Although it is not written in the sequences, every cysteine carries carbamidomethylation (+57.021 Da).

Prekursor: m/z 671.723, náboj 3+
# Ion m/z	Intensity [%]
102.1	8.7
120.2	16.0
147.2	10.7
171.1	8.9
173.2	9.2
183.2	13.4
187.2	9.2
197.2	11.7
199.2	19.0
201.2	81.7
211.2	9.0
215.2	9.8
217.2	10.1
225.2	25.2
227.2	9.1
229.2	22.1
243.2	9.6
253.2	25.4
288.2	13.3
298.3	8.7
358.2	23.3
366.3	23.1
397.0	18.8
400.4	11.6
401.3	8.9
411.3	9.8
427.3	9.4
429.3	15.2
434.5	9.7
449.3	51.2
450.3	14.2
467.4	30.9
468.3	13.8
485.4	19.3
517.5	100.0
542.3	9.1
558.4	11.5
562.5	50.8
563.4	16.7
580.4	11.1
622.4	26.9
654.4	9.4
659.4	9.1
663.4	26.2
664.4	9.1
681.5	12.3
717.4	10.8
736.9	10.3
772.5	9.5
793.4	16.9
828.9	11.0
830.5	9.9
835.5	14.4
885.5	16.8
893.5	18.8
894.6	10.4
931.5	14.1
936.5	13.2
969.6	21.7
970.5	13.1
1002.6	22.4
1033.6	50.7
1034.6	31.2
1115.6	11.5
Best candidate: [+26.0157]-LIITITEGIPTLDM[+15.9949]LTVK 90%
Modified residues: an acetaldehyde adduct on the N-terminus and oxidation on M14
Calculated mass: 2012.1479 Da
Bond coverage: 9 of 17
Order taken from the database: L1-I2, E7-I9, L12-V17
Interpreted peaks:
  147.2 y(1)
  225.2 a(2)
  229.2 y(2)-NH3
  253.2 b(2)
  366.3 b(3)
  449.3 b(4)-H2O
  450.3 b(4)-H2O M+1
  467.4 b(4)
  517.5 y(9) 2+
  562.5 b(5)-H2O
  563.4 b(5)-H2O M+1
  580.4 b(5)
  663.4 b(6)-H2O
  664.4 b(6)-H2O M+1
  681.5 b(6)
  717.4 y(13) 2+
  835.5 y(7)
  936.5 y(8)
  1033.6 y(9)
  1034.6 y(9) M+1

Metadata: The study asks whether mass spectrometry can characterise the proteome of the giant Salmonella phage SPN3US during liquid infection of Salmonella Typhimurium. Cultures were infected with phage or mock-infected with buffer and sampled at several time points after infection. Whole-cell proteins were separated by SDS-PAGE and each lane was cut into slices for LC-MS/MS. Experimental condition: organism: Salmonella enterica serovar Typhimurium; material: cells; medium: M9CA medium with glucose. Digestion was done with trypsin. Acquisition was done on Orbitrap Fusion Lumos. Low-resolution MS/MS; allow 0.5 m/z on fragment masses.